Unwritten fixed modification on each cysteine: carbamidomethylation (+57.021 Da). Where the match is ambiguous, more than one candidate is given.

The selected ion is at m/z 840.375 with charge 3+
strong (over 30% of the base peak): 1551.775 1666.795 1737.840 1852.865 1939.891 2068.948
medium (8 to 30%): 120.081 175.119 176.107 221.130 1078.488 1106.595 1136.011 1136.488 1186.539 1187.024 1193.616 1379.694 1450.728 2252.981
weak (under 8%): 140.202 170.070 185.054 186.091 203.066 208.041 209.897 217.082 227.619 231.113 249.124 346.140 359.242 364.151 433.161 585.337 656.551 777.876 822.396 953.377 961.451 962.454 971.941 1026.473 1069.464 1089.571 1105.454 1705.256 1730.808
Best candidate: FTDSESDADTAGESPMHRPELAR
Conf.: near certain, 99%
Mods: none
Chemical formula: C103H159N31O41S
Theoretical neutral mass: 2518.1030 Da
Explained intensity: 87%
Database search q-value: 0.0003
Taxon: Trichoplusia ni
Measured neutral mass: 2518.103 Da
Residues the ladder does not order: G12-E13, P15-R18, P19-E20, L21-A22
Explained peaks: immonium F 120.081; y1 175.119; int DS 203.066; int TD 217.082; a2 221.130; b2-H2O 231.113; b2 249.124; b3-H2O 346.140; y3 359.242; b3 364.151; int TDSE 433.161; y5 585.337; y18-H2O++ 961.451; y19-NH3++ 1026.473; y20++ 1078.488; y9-NH3 1089.571; y9 1106.595; y21++ 1136.011; y22++ 1186.539; y10 1193.616; y12 1379.694; y13 1450.728; y14 1551.775; y15 1666.795; y16 1737.840; y17 1852.865; y18 1939.891; y19 2068.948; y21-H2O 2252.981

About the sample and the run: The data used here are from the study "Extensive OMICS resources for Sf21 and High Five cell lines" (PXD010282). The study covers Spodoptera frugiperda and Trichoplusia ni. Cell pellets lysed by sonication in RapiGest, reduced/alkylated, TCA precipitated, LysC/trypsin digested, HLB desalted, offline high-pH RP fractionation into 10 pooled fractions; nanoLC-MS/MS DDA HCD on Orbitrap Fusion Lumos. Experimental condition: strain: High Five; material: cells; extract: tryptic peptides, high pH reversed-phase prefractionated; method: MaxQuant Andromeda peak list, HCD FTMS. Protein digestion was performed with trypsin. Fragment peaks have been charge-reduced to 1+ wherever their charge could be determined.